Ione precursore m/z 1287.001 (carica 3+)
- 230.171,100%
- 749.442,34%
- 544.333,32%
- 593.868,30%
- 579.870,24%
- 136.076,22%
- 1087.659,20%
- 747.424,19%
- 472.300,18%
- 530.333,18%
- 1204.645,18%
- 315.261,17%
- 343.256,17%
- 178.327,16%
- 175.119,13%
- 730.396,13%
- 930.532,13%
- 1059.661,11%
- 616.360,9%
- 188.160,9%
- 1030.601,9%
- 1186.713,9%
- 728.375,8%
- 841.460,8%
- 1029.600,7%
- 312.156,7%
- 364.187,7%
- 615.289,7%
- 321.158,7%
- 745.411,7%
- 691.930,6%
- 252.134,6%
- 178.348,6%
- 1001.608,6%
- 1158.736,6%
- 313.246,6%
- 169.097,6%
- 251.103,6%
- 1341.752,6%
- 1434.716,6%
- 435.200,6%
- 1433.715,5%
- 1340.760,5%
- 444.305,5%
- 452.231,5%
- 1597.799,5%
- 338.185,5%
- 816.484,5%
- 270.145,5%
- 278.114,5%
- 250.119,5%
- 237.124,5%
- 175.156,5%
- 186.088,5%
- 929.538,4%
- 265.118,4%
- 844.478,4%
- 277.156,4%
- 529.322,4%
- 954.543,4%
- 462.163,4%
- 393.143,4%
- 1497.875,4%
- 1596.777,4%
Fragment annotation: -
Suggested sequence: no reliable match
Neutral mass: 3857.981 Da

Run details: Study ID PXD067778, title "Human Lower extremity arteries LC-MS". Sample species: Homo sapiens. The study screens proteins in lower extremity arteries from patients with type 2 diabetes and from non-diabetic controls to find therapeutic targets for diabetic vascular complications. Three diabetic and three control artery samples, obtained at amputation, were labelled with a 6-plex TMT and measured together in repeated injections. Digestion of the proteins employed trypsin. The peptide ions were fragmented by HCD; the mass spectrometer was TripleTOF 5600.